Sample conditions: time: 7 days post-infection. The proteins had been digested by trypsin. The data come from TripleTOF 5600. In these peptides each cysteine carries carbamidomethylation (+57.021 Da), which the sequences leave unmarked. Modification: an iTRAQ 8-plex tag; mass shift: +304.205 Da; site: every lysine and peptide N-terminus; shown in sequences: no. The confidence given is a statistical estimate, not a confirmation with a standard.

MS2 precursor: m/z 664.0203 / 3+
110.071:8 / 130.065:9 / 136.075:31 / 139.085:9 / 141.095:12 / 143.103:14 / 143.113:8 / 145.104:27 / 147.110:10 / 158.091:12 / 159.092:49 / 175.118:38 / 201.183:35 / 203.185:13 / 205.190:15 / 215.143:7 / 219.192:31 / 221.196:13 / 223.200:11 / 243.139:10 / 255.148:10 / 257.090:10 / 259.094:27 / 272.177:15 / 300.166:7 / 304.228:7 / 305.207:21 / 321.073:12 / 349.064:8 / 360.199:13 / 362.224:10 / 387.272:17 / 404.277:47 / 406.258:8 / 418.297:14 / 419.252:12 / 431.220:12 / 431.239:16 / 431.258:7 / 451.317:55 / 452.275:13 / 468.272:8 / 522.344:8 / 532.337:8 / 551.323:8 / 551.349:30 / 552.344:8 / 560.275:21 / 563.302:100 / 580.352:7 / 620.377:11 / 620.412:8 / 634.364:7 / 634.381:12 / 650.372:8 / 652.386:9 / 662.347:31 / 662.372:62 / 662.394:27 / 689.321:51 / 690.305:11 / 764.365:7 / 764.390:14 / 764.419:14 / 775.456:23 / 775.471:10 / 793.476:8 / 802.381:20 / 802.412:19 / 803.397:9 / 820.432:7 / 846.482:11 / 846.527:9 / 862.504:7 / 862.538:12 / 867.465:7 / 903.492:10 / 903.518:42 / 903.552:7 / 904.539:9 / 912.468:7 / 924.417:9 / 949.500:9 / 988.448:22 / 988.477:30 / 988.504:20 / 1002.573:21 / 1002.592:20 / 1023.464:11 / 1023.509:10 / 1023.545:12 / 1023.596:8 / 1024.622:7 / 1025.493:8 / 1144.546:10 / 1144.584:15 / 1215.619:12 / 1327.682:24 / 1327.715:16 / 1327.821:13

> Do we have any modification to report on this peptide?
Nope.

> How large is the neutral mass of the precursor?
The m/z less the proton mass (1.00728), all multiplied by 3, is 1989.039 Da.

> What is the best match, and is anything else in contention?
GSNVIAGVWLEEAGQR [firm, 99%]

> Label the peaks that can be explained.
158.091 = y1-NH3, 159.092 = immonium W, 175.118 = y1, 360.199 = y3, 431.239 = y4, 431.258 = b2-H2O, 560.275 = y5, 563.302 = b3, 634.381 = a4, 662.372 = b4, 689.321 = y6, 775.456 = b5, 802.412 = y7, 846.482 = b6, 903.518 = b7, 988.477 = y8, 1002.592 = b8, 1144.584 = y10, 1215.619 = y11

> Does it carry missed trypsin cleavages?
No missed cleavages.

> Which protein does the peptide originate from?
Plectin (PYGM, A0ABI7VTX6), residues 3408 to 3423.